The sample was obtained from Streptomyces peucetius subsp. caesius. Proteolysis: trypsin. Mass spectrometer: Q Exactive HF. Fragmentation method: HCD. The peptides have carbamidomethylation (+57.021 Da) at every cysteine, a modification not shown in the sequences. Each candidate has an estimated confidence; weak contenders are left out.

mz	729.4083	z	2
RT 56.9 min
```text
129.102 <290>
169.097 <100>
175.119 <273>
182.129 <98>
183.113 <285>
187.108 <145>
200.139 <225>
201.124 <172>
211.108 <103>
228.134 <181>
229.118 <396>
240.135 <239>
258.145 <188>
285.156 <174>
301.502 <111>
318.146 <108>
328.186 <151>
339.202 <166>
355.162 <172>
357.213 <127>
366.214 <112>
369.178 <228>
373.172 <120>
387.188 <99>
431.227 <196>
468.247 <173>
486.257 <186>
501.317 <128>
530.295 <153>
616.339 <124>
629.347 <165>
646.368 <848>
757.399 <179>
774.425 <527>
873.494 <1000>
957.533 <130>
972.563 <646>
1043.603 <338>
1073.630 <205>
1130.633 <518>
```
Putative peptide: LDVSAVVQPNFLR 99%
Precursor error: -1.2 ppm | Bond coverage: 8 of 12 | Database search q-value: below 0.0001 | Measured neutral mass: 1456.802 Da | Order taken from the database: L1-D2, P9-L12
Identified fragments:
169.097: int. VS-H2O
175.119: y1
187.108: int. VS
200.139: int. VQ-CO
201.124: a2
211.108: b2-H2O
228.134: int. VQ
229.118: b2
240.135: int. VSA-H2O
258.145: int. VSA
328.186: b3
357.213: int. VSAV
373.172: int. DVSA
468.247: b5-H2O
486.257: b5
629.347: y5-NH3
646.368: y5
757.399: y6-NH3
774.425: y6
873.494: y7
972.563: y8
1043.603: y9
1130.633: y10